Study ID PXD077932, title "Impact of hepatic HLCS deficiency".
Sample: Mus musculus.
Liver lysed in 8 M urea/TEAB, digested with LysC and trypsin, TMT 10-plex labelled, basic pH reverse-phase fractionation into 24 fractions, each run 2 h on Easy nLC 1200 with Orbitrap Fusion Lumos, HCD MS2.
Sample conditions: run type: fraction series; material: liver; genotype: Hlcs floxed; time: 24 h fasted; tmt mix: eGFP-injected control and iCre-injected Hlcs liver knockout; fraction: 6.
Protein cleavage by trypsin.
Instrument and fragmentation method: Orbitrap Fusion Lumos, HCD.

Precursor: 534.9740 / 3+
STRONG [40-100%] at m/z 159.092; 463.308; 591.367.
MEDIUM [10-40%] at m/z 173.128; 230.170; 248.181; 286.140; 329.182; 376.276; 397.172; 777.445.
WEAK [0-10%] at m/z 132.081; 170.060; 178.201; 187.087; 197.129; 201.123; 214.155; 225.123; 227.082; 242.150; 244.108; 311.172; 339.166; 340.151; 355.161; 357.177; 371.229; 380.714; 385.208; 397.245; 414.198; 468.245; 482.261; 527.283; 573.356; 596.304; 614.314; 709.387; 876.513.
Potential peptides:
#1 SIQLDGLVWGASK[TMT6plex] | 0.99
Elemental formula: C70[13C]4H120N17[15N]O21
Calculated mass: 1601.8980 Da
Intensity explained: 81%
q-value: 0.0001
Species: Mus musculus
Measured neutral mass: 1601.900 Da
Stretches of unproven order: S1-I2, L4-G6, G10-A11
Annotated peaks: imm W at 159.092; a2 at 173.128; b2 at 201.123; IQ-CO internal at 214.155; cleaved tag at 230.170; IQ internal at 242.150; WG internal at 244.108; LDG internal at 286.140; b3-H2O at 311.172; b3 at 329.182; QLD internal at 357.177; y1 at 376.276; y5-NH3²⁺ at 380.714; DGLV internal at 385.208; QLDG internal at 414.198; y2 at 463.308; y4-H2O at 573.356; y4 at 591.367; b6-H2O at 596.304; b6 at 614.314; b7-H2O at 709.387; y5 at 777.445; y6 at 876.513